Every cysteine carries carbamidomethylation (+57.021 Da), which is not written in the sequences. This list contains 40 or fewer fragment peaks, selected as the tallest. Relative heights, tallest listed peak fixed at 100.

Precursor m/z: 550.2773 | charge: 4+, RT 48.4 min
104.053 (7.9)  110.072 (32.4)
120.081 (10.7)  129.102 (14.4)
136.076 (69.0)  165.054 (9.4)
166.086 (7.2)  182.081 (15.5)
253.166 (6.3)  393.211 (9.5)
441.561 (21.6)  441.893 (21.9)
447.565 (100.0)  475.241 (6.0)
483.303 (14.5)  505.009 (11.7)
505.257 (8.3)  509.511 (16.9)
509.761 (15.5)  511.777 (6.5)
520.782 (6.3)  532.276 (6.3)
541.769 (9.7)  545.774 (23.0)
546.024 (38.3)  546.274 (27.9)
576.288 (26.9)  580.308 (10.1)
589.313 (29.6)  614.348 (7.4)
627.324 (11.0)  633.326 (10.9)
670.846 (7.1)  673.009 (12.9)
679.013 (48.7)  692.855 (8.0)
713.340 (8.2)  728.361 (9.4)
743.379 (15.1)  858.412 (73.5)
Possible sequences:
1. IRVNMEDLREQTHTRHY: firm, 99%
Modified residues: none
Chemical formula: C92H148N32O29S
Precursor error: -0.4 ppm
Share of listed intensity explained: 66%
Cleavages seen: 10 of 16
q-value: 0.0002
Peak assignments: 447.565: y10³⁺ | 858.412: b7 | 136.076: immonium Y | 546.024: parent-NH3⁴⁺ | 110.072: immonium H | 546.274: parent-NH3⁴⁺ iso1 | 576.288: y4 | 545.774: parent-H2O⁴⁺ | 182.081: y1 | 743.379: b6 | 483.303: b4 | 673.009: b16³⁺ | 627.324: b15³⁺ | 728.361: y11²⁺ | 713.340: y5 | 692.855: b11²⁺ | 104.053: immonium M | 614.348: b5 | 670.846: y10²⁺ | 253.166: b2-NH3 | 532.276: int. HTRH | 475.241: y3

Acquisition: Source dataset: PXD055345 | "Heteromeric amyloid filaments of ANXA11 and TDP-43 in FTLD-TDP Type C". The sample material stems from Homo sapiens. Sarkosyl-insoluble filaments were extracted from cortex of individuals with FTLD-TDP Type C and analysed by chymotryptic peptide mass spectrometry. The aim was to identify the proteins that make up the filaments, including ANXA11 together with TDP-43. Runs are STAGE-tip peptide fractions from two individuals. Conditions of this sample: material: prefrontal cortex, sarkosyl-insoluble filament extract; clinical group: FTLD-TDP type C; extract: sarkosyl-insoluble, chymotrypsin digest; fraction: 4. Enzymatic digestion was performed using chymotrypsin. Spectra from Q Exactive Plus, fragmentation method HCD.